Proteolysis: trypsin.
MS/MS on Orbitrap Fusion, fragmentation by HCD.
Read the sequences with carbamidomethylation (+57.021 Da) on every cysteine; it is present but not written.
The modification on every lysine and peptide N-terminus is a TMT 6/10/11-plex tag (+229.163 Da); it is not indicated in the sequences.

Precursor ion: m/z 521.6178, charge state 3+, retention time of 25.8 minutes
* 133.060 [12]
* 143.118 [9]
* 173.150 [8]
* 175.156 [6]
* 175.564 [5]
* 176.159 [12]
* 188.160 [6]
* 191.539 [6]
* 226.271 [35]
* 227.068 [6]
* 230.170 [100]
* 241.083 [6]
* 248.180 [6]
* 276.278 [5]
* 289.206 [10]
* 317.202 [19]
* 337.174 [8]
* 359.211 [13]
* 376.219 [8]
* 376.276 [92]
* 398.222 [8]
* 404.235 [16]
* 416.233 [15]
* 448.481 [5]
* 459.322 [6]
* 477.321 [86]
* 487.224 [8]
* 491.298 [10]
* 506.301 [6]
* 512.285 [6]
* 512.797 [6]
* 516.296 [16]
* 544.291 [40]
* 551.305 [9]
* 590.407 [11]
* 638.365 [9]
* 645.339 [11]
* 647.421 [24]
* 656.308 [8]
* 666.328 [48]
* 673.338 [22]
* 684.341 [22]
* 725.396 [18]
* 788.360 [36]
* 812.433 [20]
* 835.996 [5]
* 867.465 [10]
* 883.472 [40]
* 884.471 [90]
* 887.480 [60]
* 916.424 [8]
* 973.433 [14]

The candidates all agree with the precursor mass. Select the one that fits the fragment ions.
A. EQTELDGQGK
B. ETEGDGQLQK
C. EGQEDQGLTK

Choice C (EGQEDQGLTK).

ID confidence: confident
Fragment ions: 230.17: intact tag, 376.28: y1, 477.32: y2, 544.29: b3, 788.36: b5, 647.42: y4, 673.34: b4, 516.30: a3, 416.23: b2, 973.43: b7, 359.21: b1, 590.41: y3, 645.34: a4, 398.22: b2-H2O, 916.42: b6, 656.31: b4-NH3